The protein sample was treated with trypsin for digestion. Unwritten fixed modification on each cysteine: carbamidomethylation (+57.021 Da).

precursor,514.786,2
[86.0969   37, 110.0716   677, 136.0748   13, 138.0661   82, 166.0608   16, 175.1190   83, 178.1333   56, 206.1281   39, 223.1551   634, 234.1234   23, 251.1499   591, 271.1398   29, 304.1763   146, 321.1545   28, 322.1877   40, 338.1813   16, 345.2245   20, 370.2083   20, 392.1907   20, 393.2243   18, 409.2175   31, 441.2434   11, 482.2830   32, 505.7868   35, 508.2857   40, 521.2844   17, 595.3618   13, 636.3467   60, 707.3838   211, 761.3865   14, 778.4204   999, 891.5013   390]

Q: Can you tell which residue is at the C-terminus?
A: Arginine (R)

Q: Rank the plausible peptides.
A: HLAAQVAYR
P(correct): 0.99

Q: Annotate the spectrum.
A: immonium L/I = 86.0969 | immonium H = 110.0716 | immonium Y = 136.0748 | y_1 = 175.1190 | a_2 = 223.1551 | b_2 = 251.1499 | internal-AAQ = 271.1398 | b_3-H2O = 304.1763 | y_2-NH3 = 321.1545 | b_3 = 322.1877 | y_2 = 338.1813 | internal-AAQV = 370.2083 | y_3-NH3 = 392.1907 | b_4 = 393.2243 | y_3 = 409.2175 | y_4 = 508.2857 | b_5 = 521.2844 | y_5 = 636.3467 | y_6 = 707.3838 | y_7-NH3 = 761.3865 | y_7 = 778.4204 | y_8 = 891.5013

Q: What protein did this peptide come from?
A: Signal recognition particle subunit SRP72 (SMACR_07024, A0A8S9A1F2), residues 110 to 118.

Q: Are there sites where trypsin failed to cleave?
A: Zero missed sites.